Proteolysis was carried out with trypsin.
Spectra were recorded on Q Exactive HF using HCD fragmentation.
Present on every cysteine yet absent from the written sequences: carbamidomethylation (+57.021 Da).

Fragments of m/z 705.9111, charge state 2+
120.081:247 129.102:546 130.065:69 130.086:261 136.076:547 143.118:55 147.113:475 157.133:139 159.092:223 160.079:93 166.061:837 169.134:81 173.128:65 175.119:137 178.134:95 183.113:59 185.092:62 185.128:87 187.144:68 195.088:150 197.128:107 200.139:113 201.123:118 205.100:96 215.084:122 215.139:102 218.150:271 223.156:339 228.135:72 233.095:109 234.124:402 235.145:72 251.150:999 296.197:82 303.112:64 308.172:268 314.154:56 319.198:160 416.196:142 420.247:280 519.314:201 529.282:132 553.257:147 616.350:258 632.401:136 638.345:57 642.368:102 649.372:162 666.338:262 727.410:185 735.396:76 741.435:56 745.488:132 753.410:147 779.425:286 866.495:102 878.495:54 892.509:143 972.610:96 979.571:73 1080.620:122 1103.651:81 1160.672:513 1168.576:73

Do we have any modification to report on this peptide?
The answer is no.

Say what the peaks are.
- y1 +K, 147.113
- y2 +A, 218.150
- y3 +T, 319.198
- y4 +T, 420.247
- y5 +V, 519.314
- y6 +I, 632.401
- y7 +I, 745.488
- y9 +NI, 972.610
- y10 +M, 1103.651
- y11 +G, 1160.672
- y12^2 +H, 649.372
- b2 +IH, 251.150
- b3 +G, 308.172
- b5 +MN, 553.257
- b6 +I, 666.338
- b7 +I, 779.425
- b8 +I, 892.509
- y1-H2O, 129.102
- y1-NH3, 130.086
- y2-H2O, 200.139
- y2-NH3, 201.123
- a2, 223.156
- a6, 638.345
- internal HG, 195.088
- internal NI, 228.135
- internal GMN, 303.112
- internal GMNI, 416.196

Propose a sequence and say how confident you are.
IHGMNIIIVTTAK
Chance of being right: 99%

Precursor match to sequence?
A theoretical m/z of 705.9105 puts the error at +0.8 ppm.